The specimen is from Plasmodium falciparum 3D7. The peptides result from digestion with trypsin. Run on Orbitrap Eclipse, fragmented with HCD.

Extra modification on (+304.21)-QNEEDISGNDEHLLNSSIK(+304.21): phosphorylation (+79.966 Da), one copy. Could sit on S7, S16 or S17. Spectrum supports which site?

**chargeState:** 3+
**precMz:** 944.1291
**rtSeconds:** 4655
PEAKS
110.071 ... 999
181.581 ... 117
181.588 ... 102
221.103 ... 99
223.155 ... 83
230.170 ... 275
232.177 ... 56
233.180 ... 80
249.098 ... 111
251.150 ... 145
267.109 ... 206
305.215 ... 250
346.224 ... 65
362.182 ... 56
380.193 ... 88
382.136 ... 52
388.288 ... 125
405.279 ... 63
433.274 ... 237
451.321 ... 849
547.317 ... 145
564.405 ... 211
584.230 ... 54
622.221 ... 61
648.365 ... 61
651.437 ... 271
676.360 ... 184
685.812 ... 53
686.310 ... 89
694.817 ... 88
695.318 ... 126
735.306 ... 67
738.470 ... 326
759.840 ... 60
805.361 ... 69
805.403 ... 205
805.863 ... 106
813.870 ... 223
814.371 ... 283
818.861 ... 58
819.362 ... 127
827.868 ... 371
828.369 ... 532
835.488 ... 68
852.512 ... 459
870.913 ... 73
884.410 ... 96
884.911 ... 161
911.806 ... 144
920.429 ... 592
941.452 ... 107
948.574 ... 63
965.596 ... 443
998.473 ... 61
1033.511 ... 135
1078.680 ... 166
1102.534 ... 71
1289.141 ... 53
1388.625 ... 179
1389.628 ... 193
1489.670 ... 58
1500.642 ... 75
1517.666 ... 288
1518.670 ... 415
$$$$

S7, not S16, is consistent with y4 at 738.470, y5 at 852.512 and y6 at 965.596. Placement on S7 fits y4 at 738.470, y5 at 852.512 and y6 at 965.596; placement on S17 does not. Position of the modification: S7. Written out: (+304.21)-QNEEDIS(+79.97)GNDEHLLNSSIK(+304.21).

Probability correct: 99%
Assigned peaks:
immonium H	110.071
y1	451.321
b5	920.429
b12-H3PO4(2+) M+1	828.369
y5	852.512
y6	965.596
b11-H3PO4 M+1	1518.670
b12-H3PO4(2+)	827.868
y4	738.470
b11-H3PO4	1517.666
y3	651.437
cleaved tag	305.215
b1	433.274
y2	564.405
internal EH	267.109
b4	805.403
b10-H3PO4 M+1	1389.628
b3	676.360
b10-H3PO4	1388.625
y7	1078.680
b13-H3PO4(2+) M+1	884.911
internal HL	251.150
b2	547.317
b6	1033.511
internal EH-H2O	249.098
b13-H3PO4(2+)	884.410
internal EHL	380.193
internal HL-CO	223.155
b7-H3PO4	1102.534
y5-NH3	835.488
y6-NH3	948.574
a1	405.279
a3	648.365
internal EHL-H2O	362.182
internal DEH	382.136